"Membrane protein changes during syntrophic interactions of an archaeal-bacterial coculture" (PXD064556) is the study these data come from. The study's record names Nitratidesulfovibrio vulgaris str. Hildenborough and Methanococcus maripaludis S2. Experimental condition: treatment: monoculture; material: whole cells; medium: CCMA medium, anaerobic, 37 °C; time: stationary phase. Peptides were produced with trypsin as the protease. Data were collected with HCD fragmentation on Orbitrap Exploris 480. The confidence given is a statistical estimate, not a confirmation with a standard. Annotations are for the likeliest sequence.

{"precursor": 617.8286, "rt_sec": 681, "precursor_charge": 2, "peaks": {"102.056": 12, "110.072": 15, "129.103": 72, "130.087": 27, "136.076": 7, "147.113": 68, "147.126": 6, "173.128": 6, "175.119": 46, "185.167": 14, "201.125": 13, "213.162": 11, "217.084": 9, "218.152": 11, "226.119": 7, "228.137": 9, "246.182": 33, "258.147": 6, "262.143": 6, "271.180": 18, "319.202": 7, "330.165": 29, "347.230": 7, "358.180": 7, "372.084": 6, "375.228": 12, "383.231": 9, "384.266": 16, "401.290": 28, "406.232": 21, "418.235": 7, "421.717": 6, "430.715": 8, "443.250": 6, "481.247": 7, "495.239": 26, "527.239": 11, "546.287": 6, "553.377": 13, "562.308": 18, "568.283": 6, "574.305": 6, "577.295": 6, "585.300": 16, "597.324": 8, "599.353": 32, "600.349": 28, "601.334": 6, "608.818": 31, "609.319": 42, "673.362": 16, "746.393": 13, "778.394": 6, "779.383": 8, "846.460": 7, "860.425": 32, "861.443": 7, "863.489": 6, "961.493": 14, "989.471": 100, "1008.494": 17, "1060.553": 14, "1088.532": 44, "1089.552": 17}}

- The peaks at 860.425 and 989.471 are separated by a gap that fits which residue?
  Observed 129.046, residue mass 129.043, matched to glutamate (E).

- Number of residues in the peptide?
  Peptide length = 10 residues.

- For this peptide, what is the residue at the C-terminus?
  Lysine (K).

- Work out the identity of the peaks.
  989.471 b8+, 129.103 y1-H2O+, 147.113 y1+, 1088.532 b9+, 609.319 precursor-NH3++, 246.182 y2+, 860.425 b7+, 608.818 precursor-H2O++, 130.087 y1-NH3+, 495.239 b8++, 562.308 b4+, 673.362 y6+, 746.393 b6+, 375.228 y3+, 102.056 imm E, 430.715 b7++, 136.076 imm Y, 421.717 b7-H2O++

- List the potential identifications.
  YRELPSNEVK
Assignment confidence: 99%

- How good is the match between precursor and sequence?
  Referenced to the computed m/z of 617.8250, the error is +5.9 ppm.

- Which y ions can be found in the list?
  y1, y2, y3 and y6.

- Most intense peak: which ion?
  The ion b8+ gives the peak at m/z 989.471; it corresponds to the first 8 residues (YRELPSNE), charge 1+.

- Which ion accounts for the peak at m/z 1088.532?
  m/z 1088.532 is identified as b9+, representing the first 9 residues (YRELPSNEV), charge 1+.